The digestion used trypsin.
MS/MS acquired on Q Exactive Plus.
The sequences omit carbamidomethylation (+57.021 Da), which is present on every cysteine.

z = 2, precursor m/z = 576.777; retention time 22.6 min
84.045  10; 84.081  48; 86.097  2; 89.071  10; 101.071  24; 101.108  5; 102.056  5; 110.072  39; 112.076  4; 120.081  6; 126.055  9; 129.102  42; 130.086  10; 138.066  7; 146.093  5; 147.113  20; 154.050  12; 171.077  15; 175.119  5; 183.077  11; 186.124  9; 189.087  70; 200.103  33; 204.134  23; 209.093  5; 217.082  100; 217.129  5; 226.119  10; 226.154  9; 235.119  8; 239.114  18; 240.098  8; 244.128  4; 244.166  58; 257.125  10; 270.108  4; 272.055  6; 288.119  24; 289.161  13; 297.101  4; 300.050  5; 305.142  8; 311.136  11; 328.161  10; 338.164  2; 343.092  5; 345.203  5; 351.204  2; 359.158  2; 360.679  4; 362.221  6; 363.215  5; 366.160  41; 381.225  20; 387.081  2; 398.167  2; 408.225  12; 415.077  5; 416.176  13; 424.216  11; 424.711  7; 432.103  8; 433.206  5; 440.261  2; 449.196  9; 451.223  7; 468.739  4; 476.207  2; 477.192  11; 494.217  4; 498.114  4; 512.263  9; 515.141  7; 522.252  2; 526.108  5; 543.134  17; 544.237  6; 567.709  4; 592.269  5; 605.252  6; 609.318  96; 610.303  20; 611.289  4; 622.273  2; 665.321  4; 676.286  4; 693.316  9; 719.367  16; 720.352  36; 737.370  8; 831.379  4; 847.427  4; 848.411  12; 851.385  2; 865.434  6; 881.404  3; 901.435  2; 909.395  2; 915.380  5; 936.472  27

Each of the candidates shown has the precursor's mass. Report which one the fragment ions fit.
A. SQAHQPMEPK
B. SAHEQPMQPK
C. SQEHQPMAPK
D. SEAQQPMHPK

Candidate D.

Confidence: 0.99
Peak assignments: b2 = 217.082; y5 = 609.318; a2 = 189.087; y2 = 244.166; immonium K-NH3 = 84.081; y1-H2O = 129.102; internal-PMH = 366.160; immonium H = 110.072; y6-NH3 = 720.352; internal-AQ = 200.103; y8 = 936.472; b3 = 288.119; immonium Q = 101.071; y1 = 147.113; y3 = 381.225; b4 = 416.176; y7-NH3 = 848.411; y1-NH3 = 130.086; internal-QQ = 257.125; immonium E-H2O = 84.045; internal-QP = 226.119; internal-AQQ = 328.161; y2-H2O = 226.154; y4 = 512.263; y6 = 737.370; internal-HP = 235.119; y7-NH3 2+ = 424.711; b5 = 544.237; y7 = 865.434; immonium E = 102.056; y3-H2O = 363.215; immonium K = 101.108; internal-QPMH = 494.217; b3-H2O = 270.108; y6-NH3 2+ = 360.679; y8 2+ = 468.739; b4-H2O = 398.167; b8 = 909.395